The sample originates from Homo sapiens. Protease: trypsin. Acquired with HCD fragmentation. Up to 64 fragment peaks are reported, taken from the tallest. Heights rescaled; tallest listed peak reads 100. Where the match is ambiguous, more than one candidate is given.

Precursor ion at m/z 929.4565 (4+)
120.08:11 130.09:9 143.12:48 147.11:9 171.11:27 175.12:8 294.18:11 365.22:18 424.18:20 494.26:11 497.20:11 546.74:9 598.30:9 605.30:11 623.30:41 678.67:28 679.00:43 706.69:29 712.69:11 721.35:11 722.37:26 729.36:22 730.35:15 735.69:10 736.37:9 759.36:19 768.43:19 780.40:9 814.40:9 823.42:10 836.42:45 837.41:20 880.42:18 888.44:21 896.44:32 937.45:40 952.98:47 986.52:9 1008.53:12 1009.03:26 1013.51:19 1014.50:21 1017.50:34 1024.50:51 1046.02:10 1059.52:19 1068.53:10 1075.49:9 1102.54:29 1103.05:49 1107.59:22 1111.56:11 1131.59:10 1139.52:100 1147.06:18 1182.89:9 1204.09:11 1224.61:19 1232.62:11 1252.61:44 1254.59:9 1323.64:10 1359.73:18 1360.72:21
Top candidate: AVPTDEARAFAEKNNLSFIETSALDSTNVEEAFK, highly likely, 90%
Modified residues: none; Intensity explained: 44%; Taxon: Homo sapiens; Observed mass: 3713.797 Da; Stretches of unproven order: A1-V2, P3-E20, T21-S22
What each peak is:
ion	m/z
imm. F	120.08
y1-NH3	130.09
a2	143.12
y1	147.11
b2	171.11
y2	294.18
y3	365.22
y4	494.26
y5-H2O	605.30
y5	623.30
y6	722.37
y7	836.42
y8	937.45
y9	1024.50
b20++	1102.54
b20++ isotope	1103.05
b11-H2O	1111.56
y10	1139.52
y11	1252.61
y12	1323.64